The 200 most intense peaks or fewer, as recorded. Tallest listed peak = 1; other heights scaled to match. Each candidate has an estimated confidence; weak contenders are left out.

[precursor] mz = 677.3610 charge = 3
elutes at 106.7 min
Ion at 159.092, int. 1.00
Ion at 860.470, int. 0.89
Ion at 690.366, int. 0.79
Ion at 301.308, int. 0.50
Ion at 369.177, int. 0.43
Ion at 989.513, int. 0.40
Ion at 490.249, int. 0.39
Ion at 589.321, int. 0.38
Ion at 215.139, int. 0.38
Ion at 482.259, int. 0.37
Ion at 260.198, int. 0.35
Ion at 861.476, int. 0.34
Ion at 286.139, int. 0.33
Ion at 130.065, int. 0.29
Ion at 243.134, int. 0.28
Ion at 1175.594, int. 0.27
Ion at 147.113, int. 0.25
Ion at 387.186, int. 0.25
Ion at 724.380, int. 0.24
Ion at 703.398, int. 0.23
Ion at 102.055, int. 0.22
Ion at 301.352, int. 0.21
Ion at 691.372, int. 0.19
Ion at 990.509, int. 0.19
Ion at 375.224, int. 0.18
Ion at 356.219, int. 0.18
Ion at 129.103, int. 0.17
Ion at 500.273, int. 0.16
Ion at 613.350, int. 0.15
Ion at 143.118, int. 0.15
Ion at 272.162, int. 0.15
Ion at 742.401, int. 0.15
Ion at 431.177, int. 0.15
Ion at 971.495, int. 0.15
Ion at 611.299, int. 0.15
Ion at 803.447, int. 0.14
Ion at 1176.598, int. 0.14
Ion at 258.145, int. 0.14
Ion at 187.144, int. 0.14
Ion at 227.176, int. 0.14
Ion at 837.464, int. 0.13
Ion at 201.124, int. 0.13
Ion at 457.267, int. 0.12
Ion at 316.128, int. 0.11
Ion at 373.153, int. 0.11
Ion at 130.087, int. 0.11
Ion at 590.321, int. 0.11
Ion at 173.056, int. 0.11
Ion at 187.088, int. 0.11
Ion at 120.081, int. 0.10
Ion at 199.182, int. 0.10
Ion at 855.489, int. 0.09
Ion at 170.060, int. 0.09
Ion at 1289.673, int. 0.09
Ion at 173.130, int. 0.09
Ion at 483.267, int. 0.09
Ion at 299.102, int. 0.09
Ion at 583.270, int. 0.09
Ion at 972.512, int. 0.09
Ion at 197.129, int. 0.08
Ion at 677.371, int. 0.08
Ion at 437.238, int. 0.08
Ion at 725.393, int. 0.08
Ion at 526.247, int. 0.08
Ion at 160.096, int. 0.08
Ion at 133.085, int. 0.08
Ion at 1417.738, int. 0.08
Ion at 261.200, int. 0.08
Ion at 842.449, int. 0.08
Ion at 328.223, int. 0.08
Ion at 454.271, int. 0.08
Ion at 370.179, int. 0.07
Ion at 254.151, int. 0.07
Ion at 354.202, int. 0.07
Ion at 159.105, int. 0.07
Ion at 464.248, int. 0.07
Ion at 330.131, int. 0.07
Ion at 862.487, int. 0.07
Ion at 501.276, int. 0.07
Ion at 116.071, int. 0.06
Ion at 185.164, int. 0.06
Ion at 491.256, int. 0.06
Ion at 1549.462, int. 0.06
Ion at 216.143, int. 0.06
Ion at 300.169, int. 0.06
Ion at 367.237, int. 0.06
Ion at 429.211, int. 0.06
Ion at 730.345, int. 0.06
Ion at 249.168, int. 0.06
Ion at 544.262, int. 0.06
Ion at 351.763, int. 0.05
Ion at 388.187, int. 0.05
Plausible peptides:
#1 N[Deamidated]GLTLIELWEGLTVDDIK (prob. 99%)
Elemental formula: C92H148N20O31
Share of listed intensity explained: 79%
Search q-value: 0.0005
Protein match: Succinyl-CoA:3-ketoacid coenzyme A transferase 1, mitochondrial (Oxct1, Q9D0K2)
Stretches of unproven order: N1-G2
Peak labels: 159.092 [imm. W], 860.470 [y8], 690.366 [y6], 369.177 [b4-H2O], 989.513 [y9], 490.249 [y4], 589.321 [y5], 215.139 [int(LT)], 482.259 [b5-H2O], 260.198 [y2], 861.476 [y8 isotope], 286.139 [b3], 243.134 [int(IE)], 1175.594 [y10], 147.113 [y1], 387.186 [b4], 724.380 [b7-H2O], 102.055 [imm. E], 691.372 [y6 isotope], 990.509 [y9 isotope], 375.224 [y3], 356.219 [int(LIE)], 129.103 [y1-H2O], 500.273 [b5], 613.350 [b6], 272.162 [int(GLT)], 742.401 [b7], 431.177 [int(TVDD)], 971.495 [y9-H2O], 803.447 [y7], 1176.598 [y10 isotope], 258.145 [a3], 187.144 [int(LT-CO)], 227.176 [int(LI)], 837.464 [b8-H2O], 201.124 [int(TV)], 457.267 [int(TLIE)], 316.128 [int(WE)], 373.153 [int(WEG)], 130.087 [y1-NH3], 590.321 [y5 isotope], 173.056 [b2], 199.182 [int(LI-CO)], 855.489 [b8], 173.130 [int(TV-CO)], 483.267 [b5-H2O isotope], 197.129 [int(LT-H2O)], 160.096 [imm. W isotope], 1417.738 [y12], 261.200 [y2 isotope], 842.449 [y8-H2O], 328.223 [int(LTL)], 370.179 [b4-H2O isotope], 254.151 [int(GLT-H2O)], 330.131 [int(VDD)], 862.487 [y8 2nd isotope], 501.276 [b5 isotope], 491.256 [y4 isotope], 216.143 [int(LT) isotope], 300.169 [int(LW)], 429.211 [int(ELW)], 388.187 [b4 isotope]

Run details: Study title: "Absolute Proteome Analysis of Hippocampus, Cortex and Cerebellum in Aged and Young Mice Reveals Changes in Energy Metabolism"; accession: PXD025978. Sample from Mus musculus. Experimental condition: strain: C57BL/10J; extract: SDS lysate, MED FASP LysC and trypsin digest. The proteins had been digested by trypsin. Spectra were recorded on Q Exactive HF using HCD fragmentation.